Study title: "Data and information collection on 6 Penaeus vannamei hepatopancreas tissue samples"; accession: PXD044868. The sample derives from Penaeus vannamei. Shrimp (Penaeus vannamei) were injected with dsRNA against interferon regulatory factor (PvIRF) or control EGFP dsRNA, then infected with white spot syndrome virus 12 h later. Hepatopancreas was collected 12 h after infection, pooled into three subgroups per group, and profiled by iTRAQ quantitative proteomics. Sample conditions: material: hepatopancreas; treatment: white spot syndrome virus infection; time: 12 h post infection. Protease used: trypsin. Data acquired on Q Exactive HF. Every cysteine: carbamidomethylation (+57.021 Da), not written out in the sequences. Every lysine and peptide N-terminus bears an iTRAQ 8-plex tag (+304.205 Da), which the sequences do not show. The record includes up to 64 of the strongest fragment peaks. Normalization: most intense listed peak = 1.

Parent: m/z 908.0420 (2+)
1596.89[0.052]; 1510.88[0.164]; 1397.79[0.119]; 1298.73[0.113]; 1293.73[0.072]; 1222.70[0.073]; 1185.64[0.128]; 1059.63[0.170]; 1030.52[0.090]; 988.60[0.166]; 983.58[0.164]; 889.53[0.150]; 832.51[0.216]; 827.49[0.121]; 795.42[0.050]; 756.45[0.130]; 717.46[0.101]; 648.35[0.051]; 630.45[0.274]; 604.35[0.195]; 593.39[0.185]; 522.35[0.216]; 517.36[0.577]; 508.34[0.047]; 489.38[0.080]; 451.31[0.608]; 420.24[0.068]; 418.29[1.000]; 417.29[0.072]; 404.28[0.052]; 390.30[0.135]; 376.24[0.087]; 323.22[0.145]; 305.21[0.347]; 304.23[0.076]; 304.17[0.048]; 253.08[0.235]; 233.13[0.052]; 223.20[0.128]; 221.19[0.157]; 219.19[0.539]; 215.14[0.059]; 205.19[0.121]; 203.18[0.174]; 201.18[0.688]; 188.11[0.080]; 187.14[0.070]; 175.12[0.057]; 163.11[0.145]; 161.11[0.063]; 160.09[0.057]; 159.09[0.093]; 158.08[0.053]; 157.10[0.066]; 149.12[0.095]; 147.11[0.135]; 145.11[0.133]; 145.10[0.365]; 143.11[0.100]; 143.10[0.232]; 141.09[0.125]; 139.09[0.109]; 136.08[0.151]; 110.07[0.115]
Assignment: LVLSDGVAYAAK - 99%
Modified residues: only the fixed ones | Precursor mass error: -3.8 ppm | Cleavages seen: 10 of 11 | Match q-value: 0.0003
Peak assignments: 418.29: b1, 451.31: y1, 517.36: b2, 630.45: b3, 832.51: b5, 522.35: y2, 593.39: y3, 1059.63: b8, 988.60: b7, 983.58: y7, 136.08: imm Y, 889.53: b6, 390.30: a1, 756.45: y4, 1185.64: y9, 827.49: y5, 1397.79: y11, 1298.73: y10, 1222.70: b9, 1293.73: b10, 157.10: internal GV